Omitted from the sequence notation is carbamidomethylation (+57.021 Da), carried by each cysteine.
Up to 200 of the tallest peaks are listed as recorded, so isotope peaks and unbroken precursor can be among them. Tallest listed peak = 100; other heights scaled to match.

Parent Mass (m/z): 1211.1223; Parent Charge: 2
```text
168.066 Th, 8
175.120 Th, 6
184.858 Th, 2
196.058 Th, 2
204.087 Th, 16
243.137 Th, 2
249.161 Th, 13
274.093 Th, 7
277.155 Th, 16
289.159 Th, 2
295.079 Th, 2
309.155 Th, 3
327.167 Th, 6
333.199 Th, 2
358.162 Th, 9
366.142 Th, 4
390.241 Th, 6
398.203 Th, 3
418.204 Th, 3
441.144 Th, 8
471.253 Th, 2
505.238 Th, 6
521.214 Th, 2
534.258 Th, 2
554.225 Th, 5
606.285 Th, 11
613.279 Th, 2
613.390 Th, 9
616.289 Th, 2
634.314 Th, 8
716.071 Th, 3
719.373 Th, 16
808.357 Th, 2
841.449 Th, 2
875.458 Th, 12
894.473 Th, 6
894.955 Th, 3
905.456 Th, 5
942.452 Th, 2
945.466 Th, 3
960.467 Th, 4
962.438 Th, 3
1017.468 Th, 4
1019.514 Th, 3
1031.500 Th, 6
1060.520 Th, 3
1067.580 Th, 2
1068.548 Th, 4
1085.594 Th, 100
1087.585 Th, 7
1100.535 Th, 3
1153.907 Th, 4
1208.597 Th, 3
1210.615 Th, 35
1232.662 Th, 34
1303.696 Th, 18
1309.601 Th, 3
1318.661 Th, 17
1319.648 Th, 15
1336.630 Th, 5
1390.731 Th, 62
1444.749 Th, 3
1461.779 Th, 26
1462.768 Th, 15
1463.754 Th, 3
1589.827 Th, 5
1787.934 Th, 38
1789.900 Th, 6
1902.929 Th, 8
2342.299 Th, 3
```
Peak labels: 1085.594 -> y10, 1390.731 -> y13, 1787.934 -> y17, 1232.662 -> y11, 1461.779 -> y14, 1303.696 -> y12, 719.373 -> y6, 277.155 -> b2, 249.161 -> a2, 875.458 -> y8, 606.285 -> y5, 358.162 -> int LED, 1902.929 -> y18, 634.314 -> b5, 327.167 -> int PTQ, 505.238 -> y4, 1031.500 -> b9, 175.120 -> y1, 894.473 -> y17(2+), 390.241 -> b3, 1336.630 -> b12, 1589.827 -> y15, 1068.548 -> y10-NH3, 960.467 -> b8, 1100.535 -> b10-H2O, 418.204 -> y3, 309.155 -> int PTQ-H2O, 1444.749 -> y14-NH3, 398.203 -> int PTQA, 942.452 -> b8-H2O, 1067.580 -> y10-H2O, 289.159 -> y2, 616.289 -> b5-H2O
Peptide candidates:
1. YILEDPTQASAFPLGVLTSENR, probability 99%
Mods: none
Mass error: +3.2 ppm
Cleavages seen: 17 of 21
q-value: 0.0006
Taxon: Danio rerio
Neutral mass: 2420.230 Da

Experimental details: Taxonomy: Danio rerio. The study asks how Notch signaling affects bone regeneration after mandibular injury in zebrafish, using pharmacological Notch inhibition and conditional transgenic Notch stimulation. Proteomics of the regenerating mandible tissue was used to examine how Notch shapes the metabolic landscape of the callus. Conditions of this sample: material: regenerating mandible tissue. Protease: trypsin. MS used: Q Exactive HF. Charge deconvolution was applied to those fragments whose charge was readable.